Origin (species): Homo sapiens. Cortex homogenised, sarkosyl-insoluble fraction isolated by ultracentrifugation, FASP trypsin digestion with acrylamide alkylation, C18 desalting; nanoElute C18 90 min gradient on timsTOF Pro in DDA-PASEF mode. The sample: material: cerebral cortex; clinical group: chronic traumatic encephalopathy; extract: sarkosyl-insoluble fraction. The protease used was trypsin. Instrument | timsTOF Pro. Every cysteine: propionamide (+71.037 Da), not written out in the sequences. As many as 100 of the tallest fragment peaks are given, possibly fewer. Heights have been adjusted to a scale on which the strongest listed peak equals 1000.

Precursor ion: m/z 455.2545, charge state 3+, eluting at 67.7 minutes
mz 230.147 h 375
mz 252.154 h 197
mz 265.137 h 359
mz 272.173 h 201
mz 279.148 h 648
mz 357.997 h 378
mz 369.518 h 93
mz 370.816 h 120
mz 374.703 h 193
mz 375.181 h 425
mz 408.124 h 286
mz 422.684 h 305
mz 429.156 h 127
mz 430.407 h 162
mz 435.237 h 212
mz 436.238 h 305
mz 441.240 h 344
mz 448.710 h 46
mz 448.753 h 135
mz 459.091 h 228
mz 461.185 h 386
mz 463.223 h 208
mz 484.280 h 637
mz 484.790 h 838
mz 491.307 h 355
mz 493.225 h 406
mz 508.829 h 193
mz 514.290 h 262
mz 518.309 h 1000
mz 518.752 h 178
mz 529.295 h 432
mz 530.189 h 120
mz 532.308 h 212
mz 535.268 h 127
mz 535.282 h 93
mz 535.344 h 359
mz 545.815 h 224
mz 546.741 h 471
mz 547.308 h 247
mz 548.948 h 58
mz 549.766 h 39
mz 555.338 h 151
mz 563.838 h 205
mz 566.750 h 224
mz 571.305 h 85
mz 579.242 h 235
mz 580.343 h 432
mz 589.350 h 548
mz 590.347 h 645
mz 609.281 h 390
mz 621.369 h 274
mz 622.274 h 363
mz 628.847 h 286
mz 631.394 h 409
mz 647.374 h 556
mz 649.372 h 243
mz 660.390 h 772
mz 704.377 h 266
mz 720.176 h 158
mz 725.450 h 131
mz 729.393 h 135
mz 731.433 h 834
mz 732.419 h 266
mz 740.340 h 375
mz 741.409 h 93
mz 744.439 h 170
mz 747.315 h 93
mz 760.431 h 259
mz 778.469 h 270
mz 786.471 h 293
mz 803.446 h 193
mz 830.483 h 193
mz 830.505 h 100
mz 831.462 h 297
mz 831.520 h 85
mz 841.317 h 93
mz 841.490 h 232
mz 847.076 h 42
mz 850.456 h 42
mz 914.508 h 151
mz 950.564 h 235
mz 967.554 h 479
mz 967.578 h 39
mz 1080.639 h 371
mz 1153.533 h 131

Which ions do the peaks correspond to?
{"547.308": "y5", "660.390": "y6 +L", "731.433": "y7 +A", "830.505": "y8 +V", "967.554": "y9 +H", "484.280": "y9²⁺", "1080.639": "y10 +L", "589.350": "y11²⁺ +P", "704.377": "b7", "230.147": "y2-H2O", "529.295": "y5-H2O", "532.308": "y10-NH3²⁺", "580.343": "y11-H2O²⁺", "518.309": "int. PLHVA", "631.394": "int. PLHVAL"}

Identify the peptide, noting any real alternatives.
1. ADPLHVALEVATK - 0.99

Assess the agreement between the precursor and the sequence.
The calculated value is m/z 455.2575, and the resulting error is -6.6 ppm.